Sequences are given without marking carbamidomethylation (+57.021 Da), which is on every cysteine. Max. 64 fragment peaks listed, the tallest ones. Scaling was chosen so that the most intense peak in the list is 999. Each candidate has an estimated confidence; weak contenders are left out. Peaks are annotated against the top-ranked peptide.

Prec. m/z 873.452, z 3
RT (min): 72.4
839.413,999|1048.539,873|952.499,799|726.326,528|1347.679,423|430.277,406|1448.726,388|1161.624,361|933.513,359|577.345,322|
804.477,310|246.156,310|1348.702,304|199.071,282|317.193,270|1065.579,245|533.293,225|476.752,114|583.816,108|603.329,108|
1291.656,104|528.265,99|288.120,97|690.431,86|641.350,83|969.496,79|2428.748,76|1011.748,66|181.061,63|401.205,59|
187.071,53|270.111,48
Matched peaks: y2 = 246.156; y3 = 317.193; y4 = 430.277; y5 = 577.345; y6 = 690.431; y7 = 804.477; y8 = 933.513; y9 = 1048.539
Sequence: EMALEDVLIITNEVDENLFLAAR
Confidence in the match: good
PTMs: none
Elemental formula: C115H188N28O39S
Matched intensity: 34%
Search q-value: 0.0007
Residues the ladder does not order: E1-V14, A22-R23

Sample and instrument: Conditions of this sample: method: data-dependent acquisition. Digestion enzyme: trypsin. Fragmentation type: HCD.